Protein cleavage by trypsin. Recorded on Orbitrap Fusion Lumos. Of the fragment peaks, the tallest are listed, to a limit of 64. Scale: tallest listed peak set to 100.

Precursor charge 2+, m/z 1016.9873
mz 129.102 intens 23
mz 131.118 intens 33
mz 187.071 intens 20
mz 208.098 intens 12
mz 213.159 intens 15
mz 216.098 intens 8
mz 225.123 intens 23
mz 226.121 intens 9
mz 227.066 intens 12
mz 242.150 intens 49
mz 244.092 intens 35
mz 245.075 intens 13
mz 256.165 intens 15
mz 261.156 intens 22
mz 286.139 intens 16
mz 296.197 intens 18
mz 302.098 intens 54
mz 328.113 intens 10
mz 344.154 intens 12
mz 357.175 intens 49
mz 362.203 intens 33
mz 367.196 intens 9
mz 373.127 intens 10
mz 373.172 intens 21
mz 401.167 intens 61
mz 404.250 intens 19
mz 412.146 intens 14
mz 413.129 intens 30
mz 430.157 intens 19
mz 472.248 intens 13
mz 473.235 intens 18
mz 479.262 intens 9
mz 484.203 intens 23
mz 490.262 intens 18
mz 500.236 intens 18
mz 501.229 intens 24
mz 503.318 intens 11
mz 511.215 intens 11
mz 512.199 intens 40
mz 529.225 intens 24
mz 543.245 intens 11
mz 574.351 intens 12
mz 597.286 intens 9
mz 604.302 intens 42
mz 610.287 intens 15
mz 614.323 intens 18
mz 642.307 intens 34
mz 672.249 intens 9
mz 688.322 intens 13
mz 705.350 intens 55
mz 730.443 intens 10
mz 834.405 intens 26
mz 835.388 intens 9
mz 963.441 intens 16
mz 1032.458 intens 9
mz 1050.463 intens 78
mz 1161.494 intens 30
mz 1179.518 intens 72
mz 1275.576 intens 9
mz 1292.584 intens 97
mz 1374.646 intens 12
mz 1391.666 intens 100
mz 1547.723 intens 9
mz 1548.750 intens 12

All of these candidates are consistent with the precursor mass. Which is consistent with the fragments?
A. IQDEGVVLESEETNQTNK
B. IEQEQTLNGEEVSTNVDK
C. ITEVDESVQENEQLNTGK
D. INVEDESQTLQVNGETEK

IQDEGVVLESEETNQTNK, labeled A. Matched b and y ions stand at 15 for A, 1 for B, 0 for C and 0 for D.

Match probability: 99%
Peak identities: 261.16 (y2 +NK); 362.20 (y3 +T); 490.26 (y4 +Q); 604.30 (y5 +N); 705.35 (y6 +T); 834.41 (y7 +E); 963.44 (y8 +E); 1050.46 (y9 +S); 1179.52 (y10 +E); 1292.58 (y11 +L); 1391.67 (y12 +V); 242.15 (b2 +IQ); 357.18 (b3 +D); 543.25 (b5 +EG); 642.31 (b6 +V); 129.10 (y1-H2O); 472.25 (y4-H2O); 473.24 (y4-NH3); 688.32 (y6-NH3); 1032.46 (y9-H2O); 1161.49 (y10-H2O); 1275.58 (y11-NH3); 1374.65 (y12-NH3); 225.12 (b2-NH3); 187.07 (int EG); 213.16 (int VL); 216.10 (int TN); 227.07 (int DE-H2O); 244.09 (int QD); 245.08 (int DE); 256.17 (int GVV); 286.14 (int EGV); 302.10 (int DEG); 344.15 (int TNQ); 401.17 (int DEGV); 430.16 (int QDEG)